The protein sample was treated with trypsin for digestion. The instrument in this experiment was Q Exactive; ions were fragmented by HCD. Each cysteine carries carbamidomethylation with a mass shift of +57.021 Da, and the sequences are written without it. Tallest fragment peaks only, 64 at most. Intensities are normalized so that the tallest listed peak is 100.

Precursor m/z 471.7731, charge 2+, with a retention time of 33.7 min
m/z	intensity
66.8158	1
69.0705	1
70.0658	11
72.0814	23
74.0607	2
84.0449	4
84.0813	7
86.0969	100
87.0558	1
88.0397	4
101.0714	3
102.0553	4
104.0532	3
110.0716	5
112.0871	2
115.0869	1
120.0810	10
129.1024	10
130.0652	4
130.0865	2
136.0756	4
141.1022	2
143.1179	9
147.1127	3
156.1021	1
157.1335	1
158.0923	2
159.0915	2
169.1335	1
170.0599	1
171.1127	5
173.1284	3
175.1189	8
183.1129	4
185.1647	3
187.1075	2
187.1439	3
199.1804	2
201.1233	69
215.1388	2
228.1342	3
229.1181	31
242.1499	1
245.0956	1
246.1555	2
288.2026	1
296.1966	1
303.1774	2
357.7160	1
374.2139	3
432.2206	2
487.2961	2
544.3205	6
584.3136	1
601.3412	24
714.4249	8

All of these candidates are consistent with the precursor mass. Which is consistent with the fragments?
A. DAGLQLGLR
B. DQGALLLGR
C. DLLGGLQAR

Final answer: C, DLLGGLQAR. Matched b and y ions by option: 2 for A, 1 for B and 9 for C.

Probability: 99%
Fragment assignments: imm(Q-NH3) 84.0449, imm(L/I) 86.0969, a1 88.0397, imm(Q) 101.0714, imm(R-NH3) 112.0871, int LG-CO 143.1179, y1-NH3 158.0923, int LG 171.1127, y1 175.1189, a2 201.1233, int LGG 228.1342, b2 229.1181, int LQ 242.1499, y2 246.1555, y7++ 357.7160, y3 374.2139, y4 487.2961, y5 544.3205, y6-NH3 584.3136, y6 601.3412, y7 714.4249